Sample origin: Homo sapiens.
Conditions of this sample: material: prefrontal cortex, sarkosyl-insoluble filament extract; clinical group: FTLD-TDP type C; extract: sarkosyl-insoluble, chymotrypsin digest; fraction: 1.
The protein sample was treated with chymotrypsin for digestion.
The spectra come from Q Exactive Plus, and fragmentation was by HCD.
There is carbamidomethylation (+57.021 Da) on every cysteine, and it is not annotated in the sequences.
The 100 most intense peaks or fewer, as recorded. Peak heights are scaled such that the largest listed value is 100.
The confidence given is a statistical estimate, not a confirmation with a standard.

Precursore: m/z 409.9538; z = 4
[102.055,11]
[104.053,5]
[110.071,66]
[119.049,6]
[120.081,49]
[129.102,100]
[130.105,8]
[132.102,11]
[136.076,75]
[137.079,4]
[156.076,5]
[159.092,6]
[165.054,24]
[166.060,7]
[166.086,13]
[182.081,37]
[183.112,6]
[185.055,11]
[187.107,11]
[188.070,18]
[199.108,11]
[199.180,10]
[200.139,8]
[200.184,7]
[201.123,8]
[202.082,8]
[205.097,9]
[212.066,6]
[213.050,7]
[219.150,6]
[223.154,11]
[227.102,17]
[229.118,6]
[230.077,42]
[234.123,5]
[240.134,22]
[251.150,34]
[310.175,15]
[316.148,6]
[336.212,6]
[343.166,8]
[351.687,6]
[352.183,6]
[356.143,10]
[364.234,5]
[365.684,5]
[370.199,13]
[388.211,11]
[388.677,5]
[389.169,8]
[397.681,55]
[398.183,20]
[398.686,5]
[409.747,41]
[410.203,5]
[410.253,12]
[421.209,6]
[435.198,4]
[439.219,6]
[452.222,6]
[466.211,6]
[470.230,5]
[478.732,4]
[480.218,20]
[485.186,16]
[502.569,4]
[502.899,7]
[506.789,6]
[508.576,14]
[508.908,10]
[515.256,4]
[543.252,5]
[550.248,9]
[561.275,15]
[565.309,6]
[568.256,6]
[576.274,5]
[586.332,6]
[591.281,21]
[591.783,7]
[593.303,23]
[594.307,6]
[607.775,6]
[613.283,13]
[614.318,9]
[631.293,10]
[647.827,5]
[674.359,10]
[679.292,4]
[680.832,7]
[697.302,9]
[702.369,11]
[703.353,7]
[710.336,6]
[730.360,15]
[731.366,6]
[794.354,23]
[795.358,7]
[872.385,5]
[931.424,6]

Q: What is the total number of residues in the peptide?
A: Length: 13 residues.

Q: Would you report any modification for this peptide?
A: Modifications to report: none.

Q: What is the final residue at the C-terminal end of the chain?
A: Tyrosine, i.e. Y.

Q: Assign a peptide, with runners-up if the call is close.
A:
- LDNIHLHPEEEKY (99%)

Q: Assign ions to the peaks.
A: 182.081 [y1 +Y], 310.175 [y2 +K], 439.219 [y3 +E], 568.256 [y4 +E], 697.302 [y5 +E], 794.354 [y6 +P], 397.681 [y6++], 931.424 [y7 +H], 466.211 [y7++], 591.281 [y9++ +HL], 647.827 [y10++ +I], 470.230 [y11+++ +N], 508.576 [y12+++ +D], 229.118 [b2 +LD], 343.166 [b3 +N], 593.303 [b5 +IH], 421.209 [y3-H2O], 550.248 [y4-H2O], 679.292 [y5-H2O], 388.677 [y6-H2O++], 389.169 [y6-NH3++], 576.274 [b5-NH3], 201.123 [a2], 565.309 [a5], 356.143 [internal-PEE], 364.234 [internal-IHL], 388.211 [internal-HLH], 480.218 [internal-DNIH], 485.186 [internal-PEEE], 613.283 [internal-PEEEK], 102.055 [imm(E)], 110.071 [imm(H)], 136.076 [imm(Y)], 137.079 [imm(Y) isotope], 398.183 [y6++ isotope], 398.686 [y6++ 2nd isotope], 508.908 [y12+++ isotope], 591.783 [y9++ isotope], 594.307 [b5 isotope], 795.358 [y6 isotope]

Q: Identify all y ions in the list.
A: y1, y2, y3, y4, y5, y6, y7, y9, y10, y11 and y12.